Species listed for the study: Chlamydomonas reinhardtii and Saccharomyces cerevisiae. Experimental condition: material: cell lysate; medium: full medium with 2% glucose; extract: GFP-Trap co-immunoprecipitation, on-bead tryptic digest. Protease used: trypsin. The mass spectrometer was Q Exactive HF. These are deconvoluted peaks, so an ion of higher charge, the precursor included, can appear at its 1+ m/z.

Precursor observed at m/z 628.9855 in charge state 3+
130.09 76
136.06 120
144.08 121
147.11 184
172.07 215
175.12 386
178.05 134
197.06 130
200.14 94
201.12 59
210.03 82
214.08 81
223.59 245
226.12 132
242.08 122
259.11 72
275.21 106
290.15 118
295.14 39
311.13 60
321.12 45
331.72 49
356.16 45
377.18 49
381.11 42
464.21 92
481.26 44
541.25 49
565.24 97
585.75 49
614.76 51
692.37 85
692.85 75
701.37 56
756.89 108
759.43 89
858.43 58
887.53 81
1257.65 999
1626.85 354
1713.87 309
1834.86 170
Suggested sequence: [Carbamyl]-QSPQEQEQKQENLKK
Conf.: 0.90
Elemental formula: C77H129N25O30; Monoisotopic mass: 1883.9337 Da; Precursor mass error: +0.5 ppm; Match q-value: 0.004; Source protein: High-affinity glutamine permease (GNP1, P48813)
Peak assignments: y13 at 1626.85, y14 at 1713.87, b1 at 172.07, y1 at 147.11, b2-NH3 at 242.08, a1 at 144.08, y12-NH3++ at 756.89, y2 at 275.21, y6 at 759.43, y11-H2O++ at 692.37, y7 at 887.53, y1-NH3 at 130.09, b2 at 259.11, y11++ at 701.37, b3 at 356.16